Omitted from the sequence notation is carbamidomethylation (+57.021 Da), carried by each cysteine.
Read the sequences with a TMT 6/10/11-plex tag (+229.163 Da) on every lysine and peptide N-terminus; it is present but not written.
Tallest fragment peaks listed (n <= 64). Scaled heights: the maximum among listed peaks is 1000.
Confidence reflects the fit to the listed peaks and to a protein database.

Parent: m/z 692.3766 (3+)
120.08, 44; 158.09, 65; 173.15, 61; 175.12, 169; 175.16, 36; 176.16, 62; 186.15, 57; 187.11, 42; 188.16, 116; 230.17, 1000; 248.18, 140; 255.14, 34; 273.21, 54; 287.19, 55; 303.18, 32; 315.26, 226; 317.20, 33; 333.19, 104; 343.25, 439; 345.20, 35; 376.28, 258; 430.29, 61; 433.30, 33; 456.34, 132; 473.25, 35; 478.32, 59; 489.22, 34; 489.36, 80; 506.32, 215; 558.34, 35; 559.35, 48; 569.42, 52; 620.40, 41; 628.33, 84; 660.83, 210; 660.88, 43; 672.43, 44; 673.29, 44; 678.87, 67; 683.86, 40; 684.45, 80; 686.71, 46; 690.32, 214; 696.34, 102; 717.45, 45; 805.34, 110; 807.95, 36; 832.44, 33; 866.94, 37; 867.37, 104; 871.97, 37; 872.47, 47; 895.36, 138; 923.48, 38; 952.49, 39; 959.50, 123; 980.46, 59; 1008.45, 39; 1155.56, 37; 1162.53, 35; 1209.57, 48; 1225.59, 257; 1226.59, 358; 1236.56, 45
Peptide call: LLLDNKDDNGGEASR (99%)
Modifications: only the fixed ones; Molecular formula: C81[13C]8H149N23[15N]2O31; Monoisotopic mass: 2074.1060 Da; Intensity explained: 45%; Bond coverage: 8 of 14; Neutral mass: 2074.108 Da; Residues the ladder does not order: N5-D7, N9-E12, A13-S14
Ion assignments:
158.09,y1-NH3
175.12,y1
230.17,whole tag
315.26,a1
333.19,y3
343.25,b1
456.34,b2
569.42,b3
673.29,y7-NH3
684.45,b4
686.71,p-NH3+++
690.32,y7
696.34,y11++
805.34,y8
866.94,y14++
871.97,b12++
872.47,b12++ M+1

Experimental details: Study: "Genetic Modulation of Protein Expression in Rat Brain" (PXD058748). The sample comes from Rattus norvegicus. The sample: material: whole brain. Enzyme: trypsin. Fragmentation by HCD; spectra measured on Orbitrap Fusion.